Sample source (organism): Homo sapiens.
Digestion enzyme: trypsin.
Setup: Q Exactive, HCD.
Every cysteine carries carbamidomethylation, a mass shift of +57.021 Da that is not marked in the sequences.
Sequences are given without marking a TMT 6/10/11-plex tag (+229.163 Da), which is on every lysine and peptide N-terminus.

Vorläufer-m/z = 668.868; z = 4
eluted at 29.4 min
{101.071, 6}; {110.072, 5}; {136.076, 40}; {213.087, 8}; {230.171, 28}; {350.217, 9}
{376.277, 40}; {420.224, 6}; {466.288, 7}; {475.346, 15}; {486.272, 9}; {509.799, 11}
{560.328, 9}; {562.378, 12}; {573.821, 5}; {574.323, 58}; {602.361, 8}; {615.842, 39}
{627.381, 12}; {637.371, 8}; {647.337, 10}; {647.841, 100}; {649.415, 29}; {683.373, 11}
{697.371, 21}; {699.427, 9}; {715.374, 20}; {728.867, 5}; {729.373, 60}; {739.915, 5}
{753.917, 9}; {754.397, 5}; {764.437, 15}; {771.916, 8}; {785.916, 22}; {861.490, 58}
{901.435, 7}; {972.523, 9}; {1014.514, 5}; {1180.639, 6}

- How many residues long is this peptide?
  Length: 18 residues.

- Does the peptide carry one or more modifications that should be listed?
  Yes. What should be reported: oxidation on M8.

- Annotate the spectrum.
  376.277 y1 +K, 475.346 y2 +V, 562.378 y3 +S, 649.415 y4 +S, 764.437 y5 +D, 861.490 y6 +P, 466.288 b5²⁺, 509.799 b6²⁺ +S, 574.323 b7²⁺ +E, 647.841 b8²⁺ +M[+15.9949], 729.373 b9²⁺ +Y, 785.916 b10²⁺ +L, 972.523 y7-NH3, 486.272 y7-H2O²⁺, 213.087 internal PD, 101.071 immonium Q, 136.076 immonium Y, 230.171 intact tag

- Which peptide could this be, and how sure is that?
  KGGETSEM[+15.9949]YLIQPDSSVK
Conf.: 99%

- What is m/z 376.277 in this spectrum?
  The identity of the m/z 376.277 peak is y1: the last residue (K), charge 1+.

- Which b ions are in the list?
  b5, b6, b7, b8, b9 and b10.

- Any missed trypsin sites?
  1 skipped, after K1.